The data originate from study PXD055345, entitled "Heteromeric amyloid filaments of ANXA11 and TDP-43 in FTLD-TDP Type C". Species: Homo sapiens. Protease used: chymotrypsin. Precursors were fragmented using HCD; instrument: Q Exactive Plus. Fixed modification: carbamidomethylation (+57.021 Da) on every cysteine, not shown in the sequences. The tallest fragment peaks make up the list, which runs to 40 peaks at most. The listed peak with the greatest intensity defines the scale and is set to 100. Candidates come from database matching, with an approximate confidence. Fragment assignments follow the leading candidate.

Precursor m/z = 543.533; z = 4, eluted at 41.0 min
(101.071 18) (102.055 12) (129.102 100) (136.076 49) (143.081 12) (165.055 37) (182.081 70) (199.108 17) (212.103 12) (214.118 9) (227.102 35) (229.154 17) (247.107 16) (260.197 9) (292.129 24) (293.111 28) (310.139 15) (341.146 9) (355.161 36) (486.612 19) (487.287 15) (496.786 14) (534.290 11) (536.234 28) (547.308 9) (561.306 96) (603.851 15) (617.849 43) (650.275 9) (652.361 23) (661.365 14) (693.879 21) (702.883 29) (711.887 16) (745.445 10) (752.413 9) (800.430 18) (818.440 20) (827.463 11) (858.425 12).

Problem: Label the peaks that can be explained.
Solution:
* 101.071 = imm(Q)
* 102.055 = imm(E)
* 136.076 = imm(Y)
* 143.081 = b2+
* 182.081 = y1+
* 199.108 = internal-PE-CO
* 212.103 = internal-NP
* 214.118 = internal-VN
* 227.102 = internal-PE
* 292.129 = y2-H2O+
* 293.111 = y2-NH3+
* 310.139 = y2+
* 341.146 = internal-NPE
* 355.161 = internal-PEQ
* 496.786 = b11++
* 536.234 = y4+
* 561.306 = b12++
* 617.849 = b13++
* 650.275 = y5+
* 652.361 = b14-H2O++
* 661.365 = b14++
* 702.883 = b15-H2O++
* 711.887 = b15++
* 752.413 = b16-H2O++
* 818.440 = b17++

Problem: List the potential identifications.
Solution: AAKTVKHGAGAEISTVNPEQY - 99%

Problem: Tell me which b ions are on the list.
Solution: b2, b11, b12, b13, b14, b15 and b17.

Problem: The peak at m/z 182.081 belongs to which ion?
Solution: m/z 182.081 is assigned as y1+, that is, the last residue (Y), charge 1+.

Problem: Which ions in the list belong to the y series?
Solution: y1, y2, y4 and y5.

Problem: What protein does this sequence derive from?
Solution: Phosphatidylinositol 5-phosphate 4-kinase type-2 alpha (PIP4K2A, P48426), residues 373 to 393; it is shared, with other genes numbering 1.